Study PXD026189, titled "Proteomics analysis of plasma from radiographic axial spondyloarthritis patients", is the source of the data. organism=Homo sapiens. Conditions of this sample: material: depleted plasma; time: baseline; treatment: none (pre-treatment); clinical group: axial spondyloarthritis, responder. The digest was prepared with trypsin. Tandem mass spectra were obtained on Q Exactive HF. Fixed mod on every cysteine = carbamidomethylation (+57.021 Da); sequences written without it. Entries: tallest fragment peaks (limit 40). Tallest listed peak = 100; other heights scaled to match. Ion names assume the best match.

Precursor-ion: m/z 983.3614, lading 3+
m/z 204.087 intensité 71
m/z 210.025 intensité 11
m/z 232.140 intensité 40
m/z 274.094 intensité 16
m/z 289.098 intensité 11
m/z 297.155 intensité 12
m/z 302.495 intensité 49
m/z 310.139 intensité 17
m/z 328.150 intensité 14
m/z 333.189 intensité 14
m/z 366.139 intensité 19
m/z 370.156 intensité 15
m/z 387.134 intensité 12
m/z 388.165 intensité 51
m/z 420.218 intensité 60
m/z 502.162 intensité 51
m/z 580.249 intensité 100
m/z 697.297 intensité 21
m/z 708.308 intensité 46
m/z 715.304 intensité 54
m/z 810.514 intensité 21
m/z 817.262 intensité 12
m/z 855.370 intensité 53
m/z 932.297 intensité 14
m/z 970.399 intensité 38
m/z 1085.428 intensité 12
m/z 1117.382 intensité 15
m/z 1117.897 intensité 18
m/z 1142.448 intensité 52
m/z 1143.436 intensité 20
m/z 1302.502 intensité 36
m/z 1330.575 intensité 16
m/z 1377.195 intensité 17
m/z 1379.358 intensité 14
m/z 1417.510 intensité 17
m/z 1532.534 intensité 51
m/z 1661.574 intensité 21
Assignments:
  232.140 y_2 +GR
  333.189 y_3 +T
  420.218 y_4 +S
  580.249 y_5 +C
  708.308 y_6 +Q
  855.370 y_7 +F
  970.399 y_8 +D
  1085.428 y_9 +N[Deamidated]
  1142.448 y_10 +G
  1417.510 y_12 +DC
  1532.534 y_13 +D
  1661.574 y_14 +E
  1117.382 y_19^2
  289.098 b_2 +QC
  388.165 b_3 +V
  715.304 b_6 +PTE
  370.156 b_3-H2O
  697.297 b_6-H2O
  310.139 internal PTE-H2O
  328.150 internal PTE
  387.134 internal EPC
  502.162 internal PCED
Likeliest peptide: QCVPTEPCEDAEDDCGN[Deamidated]DFQCSTGR (secure, 99%)
Modified residues: deamidation on N17 | Molecular formula: C113H170N34O51S4 | Monoisotopic mass: 2947.0637 Da | Precursor mass error: -0.5 ppm | Share of listed intensity explained: 69% | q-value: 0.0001 | Protein match: Complement component C9 (C9, P02748) | Organism: Homo sapiens | Measured neutral mass: 2947.062 Da